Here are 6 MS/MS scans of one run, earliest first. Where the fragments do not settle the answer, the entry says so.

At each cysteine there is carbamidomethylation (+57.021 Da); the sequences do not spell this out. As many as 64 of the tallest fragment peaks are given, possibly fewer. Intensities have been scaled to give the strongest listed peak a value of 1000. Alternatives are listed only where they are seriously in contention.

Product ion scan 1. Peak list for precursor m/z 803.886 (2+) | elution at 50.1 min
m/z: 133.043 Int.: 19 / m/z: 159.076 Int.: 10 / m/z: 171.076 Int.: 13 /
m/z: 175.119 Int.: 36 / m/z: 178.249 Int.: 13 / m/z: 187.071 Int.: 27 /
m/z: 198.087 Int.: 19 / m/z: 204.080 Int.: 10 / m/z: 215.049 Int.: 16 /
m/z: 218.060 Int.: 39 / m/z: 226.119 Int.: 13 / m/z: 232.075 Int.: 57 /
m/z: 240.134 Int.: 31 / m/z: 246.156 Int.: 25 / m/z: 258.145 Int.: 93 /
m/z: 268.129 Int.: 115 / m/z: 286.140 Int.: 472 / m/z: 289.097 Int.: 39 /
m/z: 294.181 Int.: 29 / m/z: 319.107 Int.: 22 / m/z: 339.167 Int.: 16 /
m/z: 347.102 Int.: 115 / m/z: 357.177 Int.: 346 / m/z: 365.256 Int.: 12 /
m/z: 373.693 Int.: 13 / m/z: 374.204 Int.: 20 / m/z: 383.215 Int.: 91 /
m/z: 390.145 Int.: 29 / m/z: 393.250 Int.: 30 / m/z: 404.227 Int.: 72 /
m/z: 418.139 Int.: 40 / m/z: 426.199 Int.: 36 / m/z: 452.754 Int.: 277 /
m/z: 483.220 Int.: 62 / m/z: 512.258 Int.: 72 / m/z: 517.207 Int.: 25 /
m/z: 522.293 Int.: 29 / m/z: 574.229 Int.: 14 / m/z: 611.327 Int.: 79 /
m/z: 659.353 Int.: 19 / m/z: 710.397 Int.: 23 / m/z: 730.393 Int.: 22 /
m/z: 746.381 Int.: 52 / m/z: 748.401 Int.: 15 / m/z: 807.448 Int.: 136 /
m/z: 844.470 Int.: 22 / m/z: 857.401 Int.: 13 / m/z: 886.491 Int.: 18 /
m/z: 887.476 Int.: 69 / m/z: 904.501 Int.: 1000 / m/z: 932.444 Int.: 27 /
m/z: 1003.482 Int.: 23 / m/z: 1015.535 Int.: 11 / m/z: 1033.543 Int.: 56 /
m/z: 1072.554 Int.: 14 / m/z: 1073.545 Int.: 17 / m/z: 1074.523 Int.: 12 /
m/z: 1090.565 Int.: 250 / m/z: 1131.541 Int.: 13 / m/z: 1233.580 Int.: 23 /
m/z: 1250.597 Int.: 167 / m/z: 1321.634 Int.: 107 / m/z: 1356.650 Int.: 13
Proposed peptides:
#1 [+27.9949]-GTVACGEPPVVEHAR, 0.85
Protein match: Aggrecan core protein (ACAN, P16112)
Observed mass: 1605.757 Da
Marked peaks: imm(C(cam)) 133.043, a2 159.076, y1 175.119, b2 187.071, int. AC-28 204.080, int. CG 218.060, int. AC 232.075, y2 246.156, a3 258.145, b3-18 268.129, b3 286.140, int. ACG 289.097, int. PPV 294.181, b4-18 339.167, int. CGE 347.102, b4 357.177, y3 383.215, int. PPVV 393.250, y7^2 404.227, int. ACGE 418.139, y8^2 452.754, y4 512.258, b5 517.207, int. PPVVE 522.293, b6 574.229, y5 611.327, int. PPVVEH 659.353, y6 710.397, y7 807.448, y8-18 886.491, y8-17 887.476, y8 904.501, y9-18 1015.535, y9 1033.543, y10-18 1072.554, y10-17 1073.545, y10 1090.565, y11-17 1233.580, y11 1250.597, y12 1321.634

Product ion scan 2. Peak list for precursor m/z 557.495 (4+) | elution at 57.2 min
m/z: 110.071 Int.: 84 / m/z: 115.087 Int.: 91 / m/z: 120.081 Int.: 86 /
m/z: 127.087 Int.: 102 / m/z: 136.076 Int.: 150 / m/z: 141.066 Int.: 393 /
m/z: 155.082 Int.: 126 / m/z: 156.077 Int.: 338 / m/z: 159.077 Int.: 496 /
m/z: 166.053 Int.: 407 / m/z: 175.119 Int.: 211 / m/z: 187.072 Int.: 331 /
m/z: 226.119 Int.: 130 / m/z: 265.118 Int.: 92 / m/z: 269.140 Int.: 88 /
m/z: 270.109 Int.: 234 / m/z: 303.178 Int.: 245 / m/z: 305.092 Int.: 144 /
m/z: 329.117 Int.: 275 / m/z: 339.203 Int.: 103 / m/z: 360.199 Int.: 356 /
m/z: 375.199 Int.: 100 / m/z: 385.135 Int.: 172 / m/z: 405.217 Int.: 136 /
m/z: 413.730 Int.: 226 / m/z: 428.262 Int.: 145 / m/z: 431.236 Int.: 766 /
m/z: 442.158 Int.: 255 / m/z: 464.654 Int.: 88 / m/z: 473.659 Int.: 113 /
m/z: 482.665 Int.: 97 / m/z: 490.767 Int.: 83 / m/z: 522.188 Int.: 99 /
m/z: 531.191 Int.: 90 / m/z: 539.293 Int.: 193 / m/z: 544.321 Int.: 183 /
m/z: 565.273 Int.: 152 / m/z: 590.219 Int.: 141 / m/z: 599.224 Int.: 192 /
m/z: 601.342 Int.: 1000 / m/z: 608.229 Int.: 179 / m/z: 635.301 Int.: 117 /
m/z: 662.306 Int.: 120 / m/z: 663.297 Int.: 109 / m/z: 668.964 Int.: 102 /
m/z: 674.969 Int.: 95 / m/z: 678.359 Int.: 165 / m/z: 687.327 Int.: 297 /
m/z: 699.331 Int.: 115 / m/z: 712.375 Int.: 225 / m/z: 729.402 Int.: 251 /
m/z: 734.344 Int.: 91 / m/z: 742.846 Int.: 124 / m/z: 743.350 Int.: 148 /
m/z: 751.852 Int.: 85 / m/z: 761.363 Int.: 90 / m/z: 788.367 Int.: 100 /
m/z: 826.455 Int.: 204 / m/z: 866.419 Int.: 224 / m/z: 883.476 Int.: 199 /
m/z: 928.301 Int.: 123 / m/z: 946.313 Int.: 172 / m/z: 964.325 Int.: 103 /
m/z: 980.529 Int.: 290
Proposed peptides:
#1 GEPGDDGPSGAEGPPGPQGLAGQR plus an aluminium ion in place of three protons (+23.958 Da), site not determined, 0.90
Protein match: Collagen alpha-1(II) chain (COL2A1, P02458)
Observed mass: 2225.951 Da
Marked peaks: int. PG-28 127.087, int. PG 155.082, a2 159.077, y1 175.119, b2 187.072, int. PQ 226.119, int. PGD 270.109, y2 303.178, y3 360.199, int. PGDD 385.135, y8-17^2 405.217, y8^2 413.730, y4 431.236, int. PGDDG 442.158, y10^2 490.767, y11^2 539.293, y5 544.321, y6 601.342, y13-18^2 635.301, y15-18^2 699.331, y7-17 712.375, y7 729.402, y16-18^2 742.846, y16-18^2 M+1 743.350, y16^2 751.852, y8 826.455, y9 883.476, y10 980.529

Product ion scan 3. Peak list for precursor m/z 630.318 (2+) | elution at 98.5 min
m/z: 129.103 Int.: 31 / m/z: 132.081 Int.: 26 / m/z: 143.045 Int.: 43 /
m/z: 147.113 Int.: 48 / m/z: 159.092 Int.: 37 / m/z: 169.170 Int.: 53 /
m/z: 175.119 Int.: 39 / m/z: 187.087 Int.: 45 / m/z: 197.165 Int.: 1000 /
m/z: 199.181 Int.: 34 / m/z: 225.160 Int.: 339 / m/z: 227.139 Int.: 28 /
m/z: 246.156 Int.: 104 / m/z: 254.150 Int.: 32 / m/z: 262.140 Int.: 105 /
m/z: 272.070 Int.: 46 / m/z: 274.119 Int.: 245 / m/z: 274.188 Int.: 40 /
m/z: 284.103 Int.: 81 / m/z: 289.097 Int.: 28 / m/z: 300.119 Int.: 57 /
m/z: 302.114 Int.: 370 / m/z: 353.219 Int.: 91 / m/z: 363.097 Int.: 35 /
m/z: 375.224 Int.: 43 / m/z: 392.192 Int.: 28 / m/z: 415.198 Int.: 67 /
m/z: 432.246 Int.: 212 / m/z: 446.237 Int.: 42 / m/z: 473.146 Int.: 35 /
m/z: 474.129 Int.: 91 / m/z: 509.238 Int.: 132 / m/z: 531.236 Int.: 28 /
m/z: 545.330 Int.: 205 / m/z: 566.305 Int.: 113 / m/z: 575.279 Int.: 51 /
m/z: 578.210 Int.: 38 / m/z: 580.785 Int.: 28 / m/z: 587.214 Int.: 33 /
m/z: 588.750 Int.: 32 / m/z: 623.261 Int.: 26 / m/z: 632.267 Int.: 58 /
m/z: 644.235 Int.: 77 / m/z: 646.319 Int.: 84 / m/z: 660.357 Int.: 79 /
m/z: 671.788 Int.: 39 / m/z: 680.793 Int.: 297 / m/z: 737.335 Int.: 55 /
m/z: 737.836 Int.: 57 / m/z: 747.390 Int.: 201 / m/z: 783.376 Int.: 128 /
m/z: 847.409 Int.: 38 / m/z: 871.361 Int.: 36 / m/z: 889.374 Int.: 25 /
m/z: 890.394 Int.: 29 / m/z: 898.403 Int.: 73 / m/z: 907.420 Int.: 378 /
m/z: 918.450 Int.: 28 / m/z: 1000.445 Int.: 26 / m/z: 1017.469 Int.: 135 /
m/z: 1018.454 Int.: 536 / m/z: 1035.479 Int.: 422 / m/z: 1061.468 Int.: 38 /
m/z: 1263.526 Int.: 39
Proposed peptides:
#1 [+26.0157]-VVQCSDLGLDK, 0.65
Observed mass: 1258.621 Da
Marked peaks: y1-18 129.103, y1 147.113, a2 197.165, b2 225.160, y2 262.140, int. QC 289.097, b3 353.219, int. CSD 363.097, y3 375.224, y4 432.246, y9-18^2 509.238, y5 545.330, y6 660.357, y7 747.390, y8-17 890.394, y8 907.420, y9-18 1017.469, y9-17 1018.454, y9 1035.479

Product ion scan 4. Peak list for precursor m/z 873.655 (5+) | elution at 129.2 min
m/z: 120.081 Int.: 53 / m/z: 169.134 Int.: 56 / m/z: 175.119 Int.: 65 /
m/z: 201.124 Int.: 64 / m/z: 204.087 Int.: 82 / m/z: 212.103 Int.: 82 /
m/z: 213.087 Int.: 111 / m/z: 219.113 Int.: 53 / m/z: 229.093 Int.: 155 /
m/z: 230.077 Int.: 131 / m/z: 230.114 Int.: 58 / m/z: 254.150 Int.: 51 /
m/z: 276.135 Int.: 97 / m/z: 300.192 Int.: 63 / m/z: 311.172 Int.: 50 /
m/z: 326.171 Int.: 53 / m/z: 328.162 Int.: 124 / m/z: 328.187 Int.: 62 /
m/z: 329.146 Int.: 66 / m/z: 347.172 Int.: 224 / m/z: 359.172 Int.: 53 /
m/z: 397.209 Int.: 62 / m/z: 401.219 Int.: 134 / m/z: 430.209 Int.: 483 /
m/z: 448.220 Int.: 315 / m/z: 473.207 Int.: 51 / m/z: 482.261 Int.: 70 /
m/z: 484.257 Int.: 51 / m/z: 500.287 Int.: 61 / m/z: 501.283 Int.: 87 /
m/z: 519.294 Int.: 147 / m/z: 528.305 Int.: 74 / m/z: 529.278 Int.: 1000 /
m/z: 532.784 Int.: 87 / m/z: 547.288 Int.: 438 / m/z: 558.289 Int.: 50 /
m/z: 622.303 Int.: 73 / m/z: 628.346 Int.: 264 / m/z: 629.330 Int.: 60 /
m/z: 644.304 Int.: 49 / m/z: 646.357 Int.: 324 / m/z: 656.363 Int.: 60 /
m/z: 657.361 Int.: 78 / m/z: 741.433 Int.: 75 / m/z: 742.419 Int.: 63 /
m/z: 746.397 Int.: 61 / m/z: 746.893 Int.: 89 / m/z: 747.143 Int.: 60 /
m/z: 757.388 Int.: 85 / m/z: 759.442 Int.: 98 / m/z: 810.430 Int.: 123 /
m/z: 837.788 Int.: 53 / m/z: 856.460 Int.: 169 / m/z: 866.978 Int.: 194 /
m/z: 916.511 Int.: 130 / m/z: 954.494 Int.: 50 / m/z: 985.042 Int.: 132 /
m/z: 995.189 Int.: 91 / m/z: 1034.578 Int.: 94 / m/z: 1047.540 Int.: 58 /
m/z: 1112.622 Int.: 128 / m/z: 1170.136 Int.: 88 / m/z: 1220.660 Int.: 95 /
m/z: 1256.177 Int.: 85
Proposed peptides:
#1 NNVVSVNKEPVAEPDIM[+15.9949]ATN[+0.9840]GVVHVITNVLQPPANRPQER isolated at M+1, 0.70
#2 N[+0.9840]NVVSVNKEPVAEPDIM[+15.9949]ATN[+0.9840]GVVHVITNVLQPPANRPQER, 0.05
Observed mass: 4363.239 Da (M+1 peak)
Marked peaks, assuming the first: y1 175.119, b2 229.093, int. EPV 326.171, b3 328.162, int. EPVA 397.209, int. PDIM[+15.9949] 473.207, y8^2 484.257, y4 529.278, y9^2 532.784, y14^2 810.430, y23^3 837.788, y15^2 866.978, y16^2 916.511, y17^2 985.042, y27^3 995.189, y18^2 1034.578, y9-17 1047.540, y20^2 1112.622, y21^2 1170.136, y22^2 1220.660, y23^2 1256.177

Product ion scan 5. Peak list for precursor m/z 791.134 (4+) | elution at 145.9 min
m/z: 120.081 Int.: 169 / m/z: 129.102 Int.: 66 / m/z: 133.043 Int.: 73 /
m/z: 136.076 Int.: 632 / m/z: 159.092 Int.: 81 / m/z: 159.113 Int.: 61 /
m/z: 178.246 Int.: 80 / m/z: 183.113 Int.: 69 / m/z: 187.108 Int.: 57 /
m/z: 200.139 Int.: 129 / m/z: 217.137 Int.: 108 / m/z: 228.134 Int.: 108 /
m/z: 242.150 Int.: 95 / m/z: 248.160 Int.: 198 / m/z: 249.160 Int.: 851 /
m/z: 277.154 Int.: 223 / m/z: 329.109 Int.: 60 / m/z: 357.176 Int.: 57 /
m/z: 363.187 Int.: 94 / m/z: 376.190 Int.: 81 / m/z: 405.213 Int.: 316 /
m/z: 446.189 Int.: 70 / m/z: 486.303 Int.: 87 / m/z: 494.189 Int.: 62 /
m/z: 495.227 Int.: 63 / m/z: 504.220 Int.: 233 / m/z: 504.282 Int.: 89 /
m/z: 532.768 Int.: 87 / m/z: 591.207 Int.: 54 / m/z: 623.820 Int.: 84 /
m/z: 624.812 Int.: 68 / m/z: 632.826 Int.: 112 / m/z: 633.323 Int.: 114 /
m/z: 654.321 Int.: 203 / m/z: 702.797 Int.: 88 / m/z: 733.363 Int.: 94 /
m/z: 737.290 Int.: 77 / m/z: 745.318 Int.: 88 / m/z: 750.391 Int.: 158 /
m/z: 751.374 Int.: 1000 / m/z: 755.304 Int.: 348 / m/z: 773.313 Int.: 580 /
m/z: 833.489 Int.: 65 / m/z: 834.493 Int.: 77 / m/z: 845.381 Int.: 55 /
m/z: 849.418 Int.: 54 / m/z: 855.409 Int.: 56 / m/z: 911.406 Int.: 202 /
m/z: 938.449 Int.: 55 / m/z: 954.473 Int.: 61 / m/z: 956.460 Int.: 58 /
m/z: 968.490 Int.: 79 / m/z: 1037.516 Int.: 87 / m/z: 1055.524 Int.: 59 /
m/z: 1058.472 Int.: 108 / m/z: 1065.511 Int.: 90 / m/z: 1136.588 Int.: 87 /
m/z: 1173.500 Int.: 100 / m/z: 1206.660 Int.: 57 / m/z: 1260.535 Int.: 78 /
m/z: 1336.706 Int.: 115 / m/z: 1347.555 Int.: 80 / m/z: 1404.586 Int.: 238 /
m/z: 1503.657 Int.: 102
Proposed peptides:
#1 YIQVVYLHNNNISVVGSSDFCPPGHN[+0.9840]TK isolated at M+1, 0.85
Protein match: Decorin (DCN, P07585)
Observed mass: 3160.507 Da (M+1 peak)
Marked peaks: imm(F) 120.081, y1-18 129.102, imm(C(cam)) 133.043, imm(Y) 136.076, int. SV-28 159.113, int. SV 187.108, int. QV-28 200.139, int. QV 228.134, int. IQ 242.150, y2 248.160, a2 249.160, b2 277.154, y3 363.187, y7^2 376.190, b3 405.213, int. PPGHN[+0.9840] 504.220, b4 504.282, y6 654.321, y13^2 702.797, y7-18 733.363, y7 751.374, y16^2 845.381, y8 911.406, y9 1058.472, y10 1173.500, y11 1260.535, y12 1347.555, y13 1404.586, y14 1503.657

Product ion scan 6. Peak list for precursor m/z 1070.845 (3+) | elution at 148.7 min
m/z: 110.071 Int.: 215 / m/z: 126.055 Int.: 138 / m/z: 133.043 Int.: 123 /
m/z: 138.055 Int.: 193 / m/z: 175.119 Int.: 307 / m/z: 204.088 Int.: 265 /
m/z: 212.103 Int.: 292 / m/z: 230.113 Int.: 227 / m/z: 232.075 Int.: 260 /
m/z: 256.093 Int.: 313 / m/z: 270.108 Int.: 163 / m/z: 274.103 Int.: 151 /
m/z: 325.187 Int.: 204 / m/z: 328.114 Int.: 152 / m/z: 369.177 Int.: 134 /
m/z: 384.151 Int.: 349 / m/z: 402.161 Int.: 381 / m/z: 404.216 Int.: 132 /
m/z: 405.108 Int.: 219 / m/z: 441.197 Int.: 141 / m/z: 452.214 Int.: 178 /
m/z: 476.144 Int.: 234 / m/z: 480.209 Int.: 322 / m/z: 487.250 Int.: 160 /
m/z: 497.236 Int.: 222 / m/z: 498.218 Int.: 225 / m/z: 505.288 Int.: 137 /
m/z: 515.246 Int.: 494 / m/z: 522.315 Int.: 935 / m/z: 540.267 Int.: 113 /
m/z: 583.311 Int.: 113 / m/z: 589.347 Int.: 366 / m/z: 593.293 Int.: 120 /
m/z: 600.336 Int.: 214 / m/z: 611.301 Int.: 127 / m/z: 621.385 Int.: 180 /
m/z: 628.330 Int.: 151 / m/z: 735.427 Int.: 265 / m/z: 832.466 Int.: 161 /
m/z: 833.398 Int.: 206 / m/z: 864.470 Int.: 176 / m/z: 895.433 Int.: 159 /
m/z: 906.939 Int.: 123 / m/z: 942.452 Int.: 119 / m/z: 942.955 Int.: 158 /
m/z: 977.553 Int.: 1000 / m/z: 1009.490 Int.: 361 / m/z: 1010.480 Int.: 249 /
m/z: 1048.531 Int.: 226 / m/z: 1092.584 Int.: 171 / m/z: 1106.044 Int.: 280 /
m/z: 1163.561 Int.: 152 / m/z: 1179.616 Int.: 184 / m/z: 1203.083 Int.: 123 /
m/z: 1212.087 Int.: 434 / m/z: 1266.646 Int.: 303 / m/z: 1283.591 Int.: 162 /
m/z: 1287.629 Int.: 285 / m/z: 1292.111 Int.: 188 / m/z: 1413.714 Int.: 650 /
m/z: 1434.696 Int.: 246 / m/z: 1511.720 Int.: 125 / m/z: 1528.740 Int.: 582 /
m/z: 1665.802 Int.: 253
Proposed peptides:
#1 IN[+0.9840]GTQICPN[+0.9840]DLVAFHDFSSDLENVPHLR, 0.95
Protein match: Prolargin (PRELP, P51888)
Observed mass: 3209.513 Da
Marked peaks: imm(H) 110.071, imm(C(cam)) 133.043, y1 175.119, int. TQ-18 212.103, int. TQ 230.113, int. N[+0.9840]GT-18 256.093, int. N[+0.9840]GT 274.103, int. PN[+0.9840]D 328.114, b4-18 369.177, int. N[+0.9840]GTQ 402.161, int. PN[+0.9840]DL 441.197, a5 487.250, b5-18 497.236, b5-17 498.218, y4-17 505.288, b5 515.246, y4 522.315, int. PN[+0.9840]DLV 540.267, a6 600.336, b6-17 611.301, y5 621.385, b6 628.330, y6 735.427, y14^2 833.398, y7 864.470, y15^2 906.939, y16^2 942.452, y16^2 M+1 942.955, y8 977.553, y18^2 1048.531, y9 1092.584, y19^2 1106.044, y20^2 1163.561, y10 1179.616, y21-18^2 1203.083, y21^2 1212.087, y11 1266.646, y22-17^2 1283.591, y22^2 1292.111, y12 1413.714, y13-17 1511.720, y13 1528.740, y14 1665.802

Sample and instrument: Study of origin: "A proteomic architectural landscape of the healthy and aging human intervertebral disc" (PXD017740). Organism(s): Homo sapiens. Sample conditions: material: intervertebral disc; extract: 4M guanidine hydrochloride extract, tryptic peptides; fraction: high pH reversed-phase fraction 2. Proteolysis was carried out with trypsin. How were the spectra acquired? On Orbitrap Fusion Lumos, using HCD.